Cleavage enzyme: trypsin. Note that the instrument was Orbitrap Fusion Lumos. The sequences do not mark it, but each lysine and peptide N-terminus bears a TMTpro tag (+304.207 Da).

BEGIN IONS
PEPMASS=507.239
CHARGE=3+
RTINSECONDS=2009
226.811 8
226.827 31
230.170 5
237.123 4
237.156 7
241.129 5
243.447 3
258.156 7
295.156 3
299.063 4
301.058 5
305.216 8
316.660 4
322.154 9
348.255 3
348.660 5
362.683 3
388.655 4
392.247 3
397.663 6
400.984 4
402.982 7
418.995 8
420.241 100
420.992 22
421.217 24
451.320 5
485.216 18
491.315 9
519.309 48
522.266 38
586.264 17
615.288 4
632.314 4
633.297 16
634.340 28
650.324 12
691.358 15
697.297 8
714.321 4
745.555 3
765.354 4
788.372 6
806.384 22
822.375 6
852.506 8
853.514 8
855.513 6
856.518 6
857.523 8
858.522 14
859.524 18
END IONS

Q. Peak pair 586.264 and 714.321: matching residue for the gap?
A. Subtraction gives 128.057, which matches the residue mass of glutamine (Q) (128.059).

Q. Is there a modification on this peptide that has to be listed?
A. Yes. On the peptide: oxidation on M9.

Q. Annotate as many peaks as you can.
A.
ion	m/z
y2	322.154
y3	485.216
y4	586.264
y5	714.321
b1	420.241
b2	519.309
b3	634.340
b4	691.358
b5	806.384
y2-CH4SO	258.156
y3-CH4SO	421.217
y4-CH4SO	522.266
y5-CH4SO	650.324
y5-NH3	697.297
y5-H2O++	348.660
y6-CH4SO	765.354
y7-CH4SO	822.375
b5-H2O	788.372
a1	392.247
a2	491.315
tag ion	305.216

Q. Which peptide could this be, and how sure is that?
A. DVDGDQTYM(+15.99)R
Conf.: firm, 99%

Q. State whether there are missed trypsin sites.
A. None present.

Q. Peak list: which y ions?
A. y2, y3, y4 and y5.

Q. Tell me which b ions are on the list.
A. b1, b2, b3, b4 and b5.

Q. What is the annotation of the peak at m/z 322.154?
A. m/z 322.154, ion y2, the last 2 residues (MR), charge 1+.